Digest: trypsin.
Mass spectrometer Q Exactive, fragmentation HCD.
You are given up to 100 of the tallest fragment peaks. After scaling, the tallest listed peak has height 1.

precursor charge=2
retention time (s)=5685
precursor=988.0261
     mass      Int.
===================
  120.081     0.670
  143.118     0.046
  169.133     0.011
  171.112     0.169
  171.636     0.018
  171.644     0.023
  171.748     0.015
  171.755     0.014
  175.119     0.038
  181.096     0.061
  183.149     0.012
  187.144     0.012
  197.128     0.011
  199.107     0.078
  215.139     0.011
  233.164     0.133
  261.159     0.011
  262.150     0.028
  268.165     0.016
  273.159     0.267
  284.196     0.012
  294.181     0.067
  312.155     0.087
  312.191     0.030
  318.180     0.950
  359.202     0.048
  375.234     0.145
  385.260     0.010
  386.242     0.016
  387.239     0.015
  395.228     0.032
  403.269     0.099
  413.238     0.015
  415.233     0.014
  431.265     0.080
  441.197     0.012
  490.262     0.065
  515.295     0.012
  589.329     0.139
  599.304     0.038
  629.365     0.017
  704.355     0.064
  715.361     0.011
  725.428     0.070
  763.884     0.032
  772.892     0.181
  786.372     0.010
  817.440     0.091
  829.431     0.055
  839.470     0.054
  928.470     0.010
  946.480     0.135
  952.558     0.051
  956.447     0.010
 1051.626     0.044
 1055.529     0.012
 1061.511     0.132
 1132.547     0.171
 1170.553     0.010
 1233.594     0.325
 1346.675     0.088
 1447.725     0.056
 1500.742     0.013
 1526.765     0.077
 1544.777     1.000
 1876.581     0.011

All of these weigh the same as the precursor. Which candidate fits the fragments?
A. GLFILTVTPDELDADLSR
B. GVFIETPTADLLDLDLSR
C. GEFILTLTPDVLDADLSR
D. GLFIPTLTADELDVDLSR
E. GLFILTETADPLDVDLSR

D, GLFIPTLTADELDVDLSR.

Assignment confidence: near certain, 99%
Matched peaks: {"175.12": "y_1", "262.15": "y_2", "375.23": "y_3", "490.26": "y_4", "589.33": "y_5", "704.36": "y_6", "817.44": "y_7", "946.48": "y_8", "1061.51": "y_9", "1132.55": "y_10", "1233.59": "y_11", "1346.68": "y_12", "1447.73": "y_13", "1544.78": "y_14", "772.89": "y_14^2", "829.43": "y_15^2", "171.11": "b_2", "318.18": "b_3", "431.27": "b_4", "629.37": "b_6", "928.47": "y_8-H2O", "715.36": "y_13-H2O^2", "1526.77": "y_14-H2O", "763.88": "y_14-H2O^2", "143.12": "a_2", "403.27": "a_4", "181.10": "int(PT-H2O)", "187.14": "int(TL-CO)", "197.13": "int(TL-H2O)", "199.11": "int(PT)", "215.14": "int(TL)", "233.16": "int(LF-CO)", "261.16": "int(LF)", "294.18": "int(IPT-H2O)", "312.19": "int(IPT)", "413.24": "int(PTLT)", "599.30": "int(PTLTAD)", "120.08": "F immonium"}